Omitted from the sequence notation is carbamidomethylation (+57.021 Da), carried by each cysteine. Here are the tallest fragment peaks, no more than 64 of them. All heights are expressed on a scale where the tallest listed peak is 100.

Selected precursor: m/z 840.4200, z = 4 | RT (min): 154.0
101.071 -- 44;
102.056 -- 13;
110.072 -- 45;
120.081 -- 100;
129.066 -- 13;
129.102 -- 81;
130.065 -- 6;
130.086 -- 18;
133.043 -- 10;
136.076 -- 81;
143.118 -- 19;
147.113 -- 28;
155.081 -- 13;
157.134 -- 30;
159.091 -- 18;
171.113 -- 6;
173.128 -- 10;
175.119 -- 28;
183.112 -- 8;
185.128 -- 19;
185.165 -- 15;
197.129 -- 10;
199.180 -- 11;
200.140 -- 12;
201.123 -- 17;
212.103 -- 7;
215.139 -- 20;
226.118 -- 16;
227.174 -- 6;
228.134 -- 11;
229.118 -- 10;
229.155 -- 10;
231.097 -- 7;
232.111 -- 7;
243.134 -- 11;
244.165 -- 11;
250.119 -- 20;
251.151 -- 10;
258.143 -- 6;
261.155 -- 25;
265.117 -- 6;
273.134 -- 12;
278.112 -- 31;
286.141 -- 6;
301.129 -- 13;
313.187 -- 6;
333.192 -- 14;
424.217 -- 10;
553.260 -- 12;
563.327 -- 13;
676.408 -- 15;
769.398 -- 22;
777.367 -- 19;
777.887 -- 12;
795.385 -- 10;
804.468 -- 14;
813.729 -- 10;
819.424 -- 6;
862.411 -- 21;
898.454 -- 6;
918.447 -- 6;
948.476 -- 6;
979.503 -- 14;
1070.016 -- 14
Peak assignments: 147.11 y1 | 261.16 y2 | 424.22 y3 | 553.26 y4 | 795.39 y6 | 979.50 y8 | 898.45 y15^2 | 185.13 b2 | 313.19 b3 | 563.33 b5 | 676.41 b6 | 804.47 b7 | 129.10 y1-H2O | 130.09 y1-NH3 | 777.37 y6-H2O | 157.13 a2 | 101.07 imm Q | 102.06 imm E | 110.07 imm H | 133.04 imm C(cam) | 136.08 imm Y
Sequences that fit:
1. LAQIHIQQQDQCVEITEESKALLEEYNK as its M+1 isotope | possible
2. LAQIHIQQQDQ(+0.98)CVEITEESKALLEEYNK | unlikely
3. LAQIHIQQQ(+0.98)DQCVEITEESKALLEEYNK | unlikely
4. LAQIHIQQ(+0.98)QDQCVEITEESKALLEEYNK | unlikely
Protein: Dynactin subunit 3 (DCTN3, O75935)

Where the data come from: Source species: Homo sapiens. Experimental condition: material: peripheral blood mononuclear cells; treatment: inflammatory stimulation; extract: cytoplasmic protein fraction; method: Q Exactive, shotgun LC-MS/MS. The protease used was trypsin. Peptide fragmentation: HCD.